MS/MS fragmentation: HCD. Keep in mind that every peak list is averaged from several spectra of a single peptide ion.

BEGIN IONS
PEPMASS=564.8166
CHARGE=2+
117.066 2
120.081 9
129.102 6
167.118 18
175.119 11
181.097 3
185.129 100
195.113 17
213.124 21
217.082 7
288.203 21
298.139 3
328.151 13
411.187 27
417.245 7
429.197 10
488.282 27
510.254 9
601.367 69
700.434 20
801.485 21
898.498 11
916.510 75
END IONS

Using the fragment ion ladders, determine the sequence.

The precursor has m/z 564.8166 and charge 2+, which gives a neutral mass of 1127.619 Da.

The y ions, taken from the C-terminus, build up from water plus a proton (19.018):
y1 175.119: +156.101 = R
y2 288.203: +113.084 = L/I
y3 417.245: +129.042 = E
y4 488.282: +71.037 = A
y5 601.367: +113.085 = L/I
y6 700.434: +99.067 = V
y7 801.485: +101.051 = T
y8 916.510: +115.025 = D
Delta (MH+ - last y): 212.12 = an unread stretch

In the b series, reading runs from the N-terminus and begins at a proton (1.007):
b(n) 213.124: +212.117 = an unread stretch
b(n) 328.151: +115.027 = D
b(n) 429.197: +101.046 = T

Combined: <gap 212.117>DTVLAELR. These steps give only the mass of each gap. Leu and Ile weigh the same, so both are written L.

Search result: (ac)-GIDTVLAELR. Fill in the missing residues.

(ac)-GI weighs 212.116, for the gap of 212.117.
Its calculated mass is 1127.619 Da, and the precursor gives 1127.619.

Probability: 99%
Fragment matches: 175.119 -> y1 | 185.129 -> a2 | 195.113 -> b2-H2O | 213.124 -> b2 | 217.082 -> int(DT) | 288.203 -> y2 | 328.151 -> b3 | 411.187 -> b4-H2O | 417.245 -> y3 | 429.197 -> b4 | 488.282 -> y4 | 510.254 -> b5-H2O | 601.367 -> y5 | 700.434 -> y6 | 801.485 -> y7 | 898.498 -> y8-H2O | 916.510 -> y8